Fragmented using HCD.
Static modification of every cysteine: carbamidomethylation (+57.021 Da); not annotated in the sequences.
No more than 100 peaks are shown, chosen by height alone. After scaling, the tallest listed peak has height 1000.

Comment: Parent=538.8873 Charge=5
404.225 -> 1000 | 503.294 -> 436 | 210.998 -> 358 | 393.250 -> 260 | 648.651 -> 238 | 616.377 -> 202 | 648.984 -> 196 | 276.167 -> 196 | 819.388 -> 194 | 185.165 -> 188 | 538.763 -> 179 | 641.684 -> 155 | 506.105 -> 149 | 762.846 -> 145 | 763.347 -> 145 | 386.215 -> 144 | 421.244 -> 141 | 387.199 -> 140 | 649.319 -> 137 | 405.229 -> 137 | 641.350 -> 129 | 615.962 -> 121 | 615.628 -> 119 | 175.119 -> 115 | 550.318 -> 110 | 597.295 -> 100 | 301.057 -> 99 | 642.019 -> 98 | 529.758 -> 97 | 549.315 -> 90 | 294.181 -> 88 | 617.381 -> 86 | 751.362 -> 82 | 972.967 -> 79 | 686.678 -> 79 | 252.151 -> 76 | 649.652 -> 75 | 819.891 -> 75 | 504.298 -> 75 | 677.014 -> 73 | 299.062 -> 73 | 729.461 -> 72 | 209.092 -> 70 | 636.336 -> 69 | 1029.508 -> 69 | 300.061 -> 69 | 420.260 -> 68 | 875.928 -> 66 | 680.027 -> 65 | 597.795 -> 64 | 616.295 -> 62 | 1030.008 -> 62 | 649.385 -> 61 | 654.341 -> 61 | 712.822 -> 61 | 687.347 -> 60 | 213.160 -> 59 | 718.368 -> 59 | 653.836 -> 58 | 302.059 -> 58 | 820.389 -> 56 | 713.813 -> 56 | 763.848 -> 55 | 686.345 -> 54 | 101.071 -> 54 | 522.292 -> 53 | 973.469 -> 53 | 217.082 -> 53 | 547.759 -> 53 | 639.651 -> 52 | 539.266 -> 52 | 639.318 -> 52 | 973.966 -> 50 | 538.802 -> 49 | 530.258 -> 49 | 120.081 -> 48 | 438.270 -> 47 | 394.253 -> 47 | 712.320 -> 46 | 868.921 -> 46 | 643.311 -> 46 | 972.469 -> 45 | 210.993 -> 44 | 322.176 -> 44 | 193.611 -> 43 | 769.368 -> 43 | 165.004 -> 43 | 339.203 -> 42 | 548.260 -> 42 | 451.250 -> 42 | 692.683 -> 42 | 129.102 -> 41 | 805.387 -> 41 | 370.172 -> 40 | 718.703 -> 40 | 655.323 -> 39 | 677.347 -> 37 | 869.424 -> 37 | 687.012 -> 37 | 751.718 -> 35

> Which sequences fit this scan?
* QPLVTDDPTQVHHHQEVILVQTR, 0.99

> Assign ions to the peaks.
101.071 (a_1), 175.119 (y_1), 185.165 (internal LV-CO), 193.611 (y_3-H2O++), 209.092 (b_2-NH3), 213.160 (internal LV), 217.082 (internal TD), 252.151 (y_4++), 276.167 (y_2), 322.176 (b_3-NH3), 339.203 (b_3), 386.215 (y_3-H2O), 387.199 (y_3-NH3), 404.225 (y_3), 405.229 (y_3 iso1), 420.260 (b_4-H2O), 421.244 (b_4-NH3), 438.270 (b_4), 503.294 (y_4), 504.298 (y_4 iso1), 522.292 (b_5-NH3), 616.377 (y_5), 617.381 (y_5 iso1), 636.336 (b_6-H2O), 641.350 (y_16+++), 641.684 (y_16+++ iso1), 642.019 (y_16+++ iso2), 654.341 (b_6), 729.461 (y_6), 751.362 (b_7-H2O), 751.718 (y_19+++), 769.368 (b_7), 972.469 (b_17-H2O++), 972.967 (b_17-NH3++), 973.469 (b_17-NH3++ iso1), 973.966 (b_17-NH3++ iso2), 1029.508 (b_18-NH3++), 1030.008 (b_18-NH3++ iso1)

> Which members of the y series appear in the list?
y1, y2, y3, y4, y5, y6, y16 and y19.

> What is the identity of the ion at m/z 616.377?
m/z: 616.377 | Ion: y_5 | Description: the last 5 residues (LVQTR), charge 1+

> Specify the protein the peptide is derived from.
Transcriptional repressor protein YY1 (YY1, P25490), residues 87 to 109.